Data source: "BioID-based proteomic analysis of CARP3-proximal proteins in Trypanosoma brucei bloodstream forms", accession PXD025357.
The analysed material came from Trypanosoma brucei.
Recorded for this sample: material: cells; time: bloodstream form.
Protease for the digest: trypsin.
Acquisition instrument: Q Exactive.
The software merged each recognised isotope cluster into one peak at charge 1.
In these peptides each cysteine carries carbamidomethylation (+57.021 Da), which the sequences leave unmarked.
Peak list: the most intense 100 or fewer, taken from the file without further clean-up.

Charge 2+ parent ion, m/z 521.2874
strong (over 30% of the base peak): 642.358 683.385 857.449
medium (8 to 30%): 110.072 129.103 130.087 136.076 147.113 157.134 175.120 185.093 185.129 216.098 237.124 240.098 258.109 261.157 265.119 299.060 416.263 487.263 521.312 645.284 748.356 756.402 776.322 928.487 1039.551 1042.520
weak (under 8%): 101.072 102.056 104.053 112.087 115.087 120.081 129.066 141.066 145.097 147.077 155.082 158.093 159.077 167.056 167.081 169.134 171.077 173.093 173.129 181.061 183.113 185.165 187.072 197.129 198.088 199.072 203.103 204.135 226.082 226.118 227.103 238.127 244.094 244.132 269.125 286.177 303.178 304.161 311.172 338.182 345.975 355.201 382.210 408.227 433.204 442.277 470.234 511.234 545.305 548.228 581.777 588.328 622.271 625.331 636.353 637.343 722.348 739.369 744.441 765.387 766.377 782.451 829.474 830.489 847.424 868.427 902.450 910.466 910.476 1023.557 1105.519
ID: IATNPELQR [99%]
Chemical formula: C44H76N14O15
Calculated mass: 1040.5615 Da
Organism: Trypanosoma brucei
Precursor neutral mass: 1040.560 Da
Assignments: [(175.120, "y1"), (303.178, "y2"), (416.263, "y3"), (545.305, "y4"), (642.358, "y5"), (756.402, "y6"), (857.449, "y7"), (928.487, "y8"), (185.129, "b2"), (286.177, "b3"), (158.093, "y1-NH3"), (625.331, "y5-NH3"), (739.369, "y6-NH3"), (910.476, "y8-H2O"), (382.210, "b4-H2O"), (157.134, "a2"), (101.072, "imm Q"), (102.056, "imm E"), (112.087, "imm R-NH3")]